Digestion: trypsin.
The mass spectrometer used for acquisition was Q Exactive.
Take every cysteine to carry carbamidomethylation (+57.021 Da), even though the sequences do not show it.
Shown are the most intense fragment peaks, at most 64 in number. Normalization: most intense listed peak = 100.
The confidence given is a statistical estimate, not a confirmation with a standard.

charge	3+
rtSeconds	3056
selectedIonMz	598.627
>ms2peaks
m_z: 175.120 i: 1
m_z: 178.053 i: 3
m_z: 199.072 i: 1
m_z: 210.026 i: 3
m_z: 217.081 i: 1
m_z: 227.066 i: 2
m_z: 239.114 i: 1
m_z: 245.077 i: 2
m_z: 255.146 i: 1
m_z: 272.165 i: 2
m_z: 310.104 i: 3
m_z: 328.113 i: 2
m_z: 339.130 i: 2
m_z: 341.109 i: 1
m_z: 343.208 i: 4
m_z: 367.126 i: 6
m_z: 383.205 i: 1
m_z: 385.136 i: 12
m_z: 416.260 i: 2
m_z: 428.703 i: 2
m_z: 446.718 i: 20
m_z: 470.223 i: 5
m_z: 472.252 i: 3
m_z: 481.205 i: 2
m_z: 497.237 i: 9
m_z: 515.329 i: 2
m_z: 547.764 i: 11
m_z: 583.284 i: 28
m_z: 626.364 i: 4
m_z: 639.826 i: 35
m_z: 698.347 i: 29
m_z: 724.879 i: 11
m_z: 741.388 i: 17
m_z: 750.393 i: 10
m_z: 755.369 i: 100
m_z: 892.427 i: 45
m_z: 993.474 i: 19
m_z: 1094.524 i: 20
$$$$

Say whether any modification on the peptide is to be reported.
The answer is no.

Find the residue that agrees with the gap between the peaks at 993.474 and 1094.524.
Spacing 101.050 -> threonine (T), residue mass 101.048.

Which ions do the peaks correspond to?
175.120 (y1 +R), 343.208 (y3 +AP), 472.252 (y4 +E), 698.347 (y6 +PE), 755.369 (y7 +G), 892.427 (y8 +H), 446.718 (y8++), 993.474 (y9 +T), 497.237 (y9++), 1094.524 (y10 +T), 547.764 (y10++), 583.284 (y11++ +A), 639.826 (y12++ +L), 724.879 (y14++ +GL), 245.077 (b2 +ED), 255.146 (y2-NH3), 227.066 (b2-H2O), 328.113 (b3-H2O), 385.136 (b4-H2O), 217.081 (a2), 239.114 (int(TH))

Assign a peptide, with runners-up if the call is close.
#1 EDTGLLATTHGPEEAPR - 0.99

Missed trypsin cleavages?
No missed cleavages.